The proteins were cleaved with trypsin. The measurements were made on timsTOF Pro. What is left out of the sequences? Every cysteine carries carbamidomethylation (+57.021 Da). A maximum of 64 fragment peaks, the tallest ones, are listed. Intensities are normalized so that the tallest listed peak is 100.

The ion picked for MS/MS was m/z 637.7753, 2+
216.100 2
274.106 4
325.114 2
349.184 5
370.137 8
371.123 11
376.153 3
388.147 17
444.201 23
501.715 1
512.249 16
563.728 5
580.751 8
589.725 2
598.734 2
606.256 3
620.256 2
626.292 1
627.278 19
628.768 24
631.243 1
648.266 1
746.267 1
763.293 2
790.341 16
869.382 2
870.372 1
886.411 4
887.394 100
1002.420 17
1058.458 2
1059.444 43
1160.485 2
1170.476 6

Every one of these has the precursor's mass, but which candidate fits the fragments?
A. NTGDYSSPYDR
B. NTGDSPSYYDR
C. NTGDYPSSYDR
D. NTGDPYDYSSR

D = NTGDPYDYSSR.

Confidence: high
Labelled peaks:
- b2, 216.100
- internal-TGD, 274.106
- y3, 349.184
- b4-H2O, 370.137
- b4-NH3, 371.123
- internal-DPY, 376.153
- b4, 388.147
- y7 2+, 444.201
- y8 2+, 501.715
- y4, 512.249
- y10 2+, 580.751
- y5, 627.278
- precursor-H2O 2+, 628.768
- b6-NH3, 631.243
- b6, 648.266
- b7-NH3, 746.267
- b7, 763.293
- y6, 790.341
- y7-H2O, 869.382
- y7-NH3, 870.372
- y7, 887.394
- y8, 1002.420
- y9, 1059.444
- y10, 1160.485